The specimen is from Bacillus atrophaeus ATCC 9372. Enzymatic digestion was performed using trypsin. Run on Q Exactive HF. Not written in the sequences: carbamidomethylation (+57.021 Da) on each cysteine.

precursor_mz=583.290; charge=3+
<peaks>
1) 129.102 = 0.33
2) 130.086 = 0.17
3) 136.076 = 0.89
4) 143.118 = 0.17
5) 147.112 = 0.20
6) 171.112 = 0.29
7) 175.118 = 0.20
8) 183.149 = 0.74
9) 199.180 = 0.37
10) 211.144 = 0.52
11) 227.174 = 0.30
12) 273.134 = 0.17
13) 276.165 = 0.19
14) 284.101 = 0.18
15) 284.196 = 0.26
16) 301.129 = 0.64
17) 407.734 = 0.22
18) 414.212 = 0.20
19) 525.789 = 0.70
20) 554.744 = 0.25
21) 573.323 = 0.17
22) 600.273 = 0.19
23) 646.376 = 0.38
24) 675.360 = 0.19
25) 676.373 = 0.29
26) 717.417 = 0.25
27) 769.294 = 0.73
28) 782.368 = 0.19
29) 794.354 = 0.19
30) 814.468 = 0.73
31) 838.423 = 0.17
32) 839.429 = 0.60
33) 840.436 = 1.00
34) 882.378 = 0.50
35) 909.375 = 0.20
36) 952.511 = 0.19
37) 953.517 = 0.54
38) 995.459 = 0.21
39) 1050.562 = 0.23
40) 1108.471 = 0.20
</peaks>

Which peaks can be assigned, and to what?
175.118 y1+ +R, 600.273 y4+ +DYF, 794.354 y6+ +GH, 909.375 y7+ +D, 1108.471 y9+ +AQ, 554.744 y9++, 301.129 b2+ +YH, 414.212 b3+ +L, 273.134 a2+, 136.076 imm. Y

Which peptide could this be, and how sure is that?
{"YHLIIAQDGHDYFR": 0.99}